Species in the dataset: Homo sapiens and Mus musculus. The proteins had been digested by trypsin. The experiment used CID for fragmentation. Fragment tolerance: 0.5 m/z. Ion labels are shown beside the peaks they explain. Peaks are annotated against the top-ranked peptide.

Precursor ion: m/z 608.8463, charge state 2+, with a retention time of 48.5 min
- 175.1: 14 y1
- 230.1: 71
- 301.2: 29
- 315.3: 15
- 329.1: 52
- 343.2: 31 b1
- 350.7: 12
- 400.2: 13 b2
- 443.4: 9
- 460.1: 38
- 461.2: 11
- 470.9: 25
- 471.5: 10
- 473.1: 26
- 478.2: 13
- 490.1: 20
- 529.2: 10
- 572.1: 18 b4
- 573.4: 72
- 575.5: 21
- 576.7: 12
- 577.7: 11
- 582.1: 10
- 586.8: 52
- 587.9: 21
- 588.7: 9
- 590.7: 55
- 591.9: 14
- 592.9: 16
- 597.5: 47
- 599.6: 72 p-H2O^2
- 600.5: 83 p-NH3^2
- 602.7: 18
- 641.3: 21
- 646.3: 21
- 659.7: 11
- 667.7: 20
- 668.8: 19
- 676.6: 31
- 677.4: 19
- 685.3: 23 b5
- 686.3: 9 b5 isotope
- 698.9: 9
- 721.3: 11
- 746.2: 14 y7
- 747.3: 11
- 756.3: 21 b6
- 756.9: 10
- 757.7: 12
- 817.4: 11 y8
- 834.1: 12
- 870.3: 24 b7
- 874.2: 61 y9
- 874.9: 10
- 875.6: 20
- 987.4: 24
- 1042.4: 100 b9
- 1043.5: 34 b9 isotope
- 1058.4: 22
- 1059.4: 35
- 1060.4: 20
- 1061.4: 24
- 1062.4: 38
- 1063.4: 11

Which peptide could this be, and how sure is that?
[TMT6plex]-LGATLANGDR
Certainty: firm

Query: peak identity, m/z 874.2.
m/z 874.2 is due to y9, that is, the last 9 residues (GATLANGDR), charge 1+.

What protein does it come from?
PEX5-related protein (PEX5L, Q8IYB4, Homo sapiens), residues 514 to 523; number of other genes with the same peptide: 1.

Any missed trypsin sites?
Missed sites: 0.

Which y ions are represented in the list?
y1, y7, y8 and y9.